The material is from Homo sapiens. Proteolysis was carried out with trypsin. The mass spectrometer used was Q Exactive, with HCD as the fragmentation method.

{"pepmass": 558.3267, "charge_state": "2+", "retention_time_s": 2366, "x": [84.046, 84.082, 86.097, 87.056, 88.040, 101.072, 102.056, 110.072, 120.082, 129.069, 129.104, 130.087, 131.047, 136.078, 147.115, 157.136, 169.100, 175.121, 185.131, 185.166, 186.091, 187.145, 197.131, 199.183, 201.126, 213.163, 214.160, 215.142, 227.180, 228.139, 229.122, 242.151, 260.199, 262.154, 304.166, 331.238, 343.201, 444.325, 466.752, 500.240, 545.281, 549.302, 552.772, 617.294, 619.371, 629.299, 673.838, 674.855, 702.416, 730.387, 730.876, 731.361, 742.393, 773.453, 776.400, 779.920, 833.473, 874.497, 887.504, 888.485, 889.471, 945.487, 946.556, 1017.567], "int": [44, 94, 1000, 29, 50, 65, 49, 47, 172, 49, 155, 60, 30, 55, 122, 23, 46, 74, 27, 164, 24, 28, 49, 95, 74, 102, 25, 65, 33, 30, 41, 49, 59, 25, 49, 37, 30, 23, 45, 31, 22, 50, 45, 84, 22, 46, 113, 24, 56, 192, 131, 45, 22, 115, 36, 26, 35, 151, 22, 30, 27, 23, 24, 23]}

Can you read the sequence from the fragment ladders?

Precursor m/z 558.3267, charge 2+, neutral mass 1114.639 Da.

y ions: C-terminus first, starting mass water plus a proton (19.018):
y1 147.115: +128.097 = K
y2 260.199: +113.084 = L/I
y3 331.238: +71.039 = A
y4 444.325: +113.087 = L/I
y6 702.416: +258.091 = tentatively E + E
y7 773.453: +71.037 = A
y8 874.497: +101.044 = T
How far from the last y ion to MH+? 241.15 = a gap that may be L/I + Q (this step gives no order)

Reading from the N-terminal end, the b series starts at a proton (1.007):
b? 129.069: +128.062 = a gap that may be Q, or A + G (this step gives no order)
b? 242.151: +113.082 = L/I
b? 343.201: +101.050 = T

Combined: (128.062 Da)LTA(258.091 Da)LALK. These steps give only the mass of each gap. L is written for L/I.

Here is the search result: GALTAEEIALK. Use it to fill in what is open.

Gap 128.062 -> GA (128.059)
Gap 258.091 -> EE (258.085)
Its calculated mass is 1114.623 Da, and the precursor gives 1114.639.

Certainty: 99%
Fragment matches:
| m/z | ion |
|---|---|
| 84.046 | immonium E-H2O |
| 84.082 | immonium K-NH3 |
| 86.097 | immonium L/I |
| 101.072 | a2 |
| 102.056 | immonium E |
| 129.069 | b2 |
| 129.104 | y1-H2O |
| 130.087 | y1-NH3 |
| 147.115 | y1 |
| 214.160 | a3 |
| 242.151 | b3 |
| 260.199 | y2 |
| 331.238 | y3 |
| 343.201 | b4 |
| 444.325 | y4 |
| 702.416 | y6 |
| 773.453 | y7 |
| 874.497 | y8 |